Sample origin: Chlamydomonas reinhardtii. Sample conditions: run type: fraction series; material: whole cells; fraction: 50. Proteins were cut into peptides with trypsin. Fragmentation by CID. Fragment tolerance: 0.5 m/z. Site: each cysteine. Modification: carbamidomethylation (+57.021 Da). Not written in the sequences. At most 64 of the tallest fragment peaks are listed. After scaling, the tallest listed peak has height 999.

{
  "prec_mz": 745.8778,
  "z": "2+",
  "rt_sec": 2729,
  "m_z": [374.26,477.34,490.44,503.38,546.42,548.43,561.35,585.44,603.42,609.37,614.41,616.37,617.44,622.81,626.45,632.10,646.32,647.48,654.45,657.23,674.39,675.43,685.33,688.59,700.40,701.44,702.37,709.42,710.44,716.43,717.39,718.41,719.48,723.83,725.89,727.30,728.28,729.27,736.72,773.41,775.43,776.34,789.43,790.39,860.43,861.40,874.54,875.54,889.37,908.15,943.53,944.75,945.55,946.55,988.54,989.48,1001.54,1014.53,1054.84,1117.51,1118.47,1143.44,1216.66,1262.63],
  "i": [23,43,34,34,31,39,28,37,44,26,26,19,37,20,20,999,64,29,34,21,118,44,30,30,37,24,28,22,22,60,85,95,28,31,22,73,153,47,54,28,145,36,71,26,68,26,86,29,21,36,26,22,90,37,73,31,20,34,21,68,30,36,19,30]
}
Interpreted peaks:
y5: 477.34
y6: 548.43
y8: 718.41
y9: 775.43
y10: 874.54
y11: 945.55
y14: 1262.63
y14^2: 632.10
b5: 546.42
b6: 617.44
b7: 716.43
b8: 773.41
b10: 943.53
b11: 1014.53
y8-H2O: 700.40
y8 13C: 719.48
y9 13C: 776.34
y10 13C: 875.54
y11 13C: 946.55
Proposed sequence: DLPGYAVGGLAGGESK [near certain]
Mass error: -0.2 ppm
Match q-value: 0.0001
Taxon: Chlamydomonas reinhardtii